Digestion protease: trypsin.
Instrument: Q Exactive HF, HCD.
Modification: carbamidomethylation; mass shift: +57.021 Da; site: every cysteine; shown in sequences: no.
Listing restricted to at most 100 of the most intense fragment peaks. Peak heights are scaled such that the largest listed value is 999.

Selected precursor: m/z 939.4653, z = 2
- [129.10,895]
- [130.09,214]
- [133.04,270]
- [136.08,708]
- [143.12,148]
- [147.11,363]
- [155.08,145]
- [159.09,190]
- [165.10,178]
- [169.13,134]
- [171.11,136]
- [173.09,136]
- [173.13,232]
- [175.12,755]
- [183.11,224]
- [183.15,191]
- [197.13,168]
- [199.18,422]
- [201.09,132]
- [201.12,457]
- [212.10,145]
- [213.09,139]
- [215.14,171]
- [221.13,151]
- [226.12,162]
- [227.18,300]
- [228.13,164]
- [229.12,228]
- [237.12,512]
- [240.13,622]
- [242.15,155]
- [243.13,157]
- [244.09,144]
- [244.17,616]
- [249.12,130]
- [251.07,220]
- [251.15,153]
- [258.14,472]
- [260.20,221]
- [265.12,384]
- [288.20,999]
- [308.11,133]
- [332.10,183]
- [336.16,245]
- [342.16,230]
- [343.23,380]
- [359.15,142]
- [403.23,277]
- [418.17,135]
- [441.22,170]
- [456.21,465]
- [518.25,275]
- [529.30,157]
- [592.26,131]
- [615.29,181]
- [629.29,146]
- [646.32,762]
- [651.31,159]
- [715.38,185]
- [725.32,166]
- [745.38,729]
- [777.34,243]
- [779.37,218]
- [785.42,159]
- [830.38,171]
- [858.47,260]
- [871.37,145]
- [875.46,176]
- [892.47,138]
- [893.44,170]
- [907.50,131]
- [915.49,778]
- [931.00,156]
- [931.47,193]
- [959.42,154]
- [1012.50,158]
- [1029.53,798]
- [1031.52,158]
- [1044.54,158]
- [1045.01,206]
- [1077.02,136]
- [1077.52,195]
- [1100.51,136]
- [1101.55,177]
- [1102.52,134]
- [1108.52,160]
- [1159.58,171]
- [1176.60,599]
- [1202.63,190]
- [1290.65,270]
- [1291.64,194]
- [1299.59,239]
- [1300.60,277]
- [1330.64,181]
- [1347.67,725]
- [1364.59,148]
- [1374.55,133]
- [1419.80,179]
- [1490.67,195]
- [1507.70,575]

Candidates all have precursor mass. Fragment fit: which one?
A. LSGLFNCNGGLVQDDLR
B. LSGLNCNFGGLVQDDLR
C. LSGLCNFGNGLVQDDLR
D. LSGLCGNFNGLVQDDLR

Answer: D
Counting the matched b and y ions gives 11 for A, 11 for B, 13 for C and 15 for D.

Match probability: 99%
Peak annotations: 288.20 y2, 1029.53 y9, 915.49 y8, 646.32 y5, 175.12 y1, 745.38 y6, 1347.67 y12, 240.13 b3-H2O, 1176.60 y10, 1507.70 y13, 258.14 b3, 201.12 b2, 403.23 y3, 518.25 y4, 1290.65 y11, 133.04 imm. C(cam), 858.47 y7, 173.13 a2, 183.11 b2-H2O, 1490.67 y13-NH3, 332.10 int. CGN, 1330.64 y12-NH3, 1159.58 y10-NH3, 1012.50 y9-NH3, 629.29 y5-NH3, 418.17 int. SGLC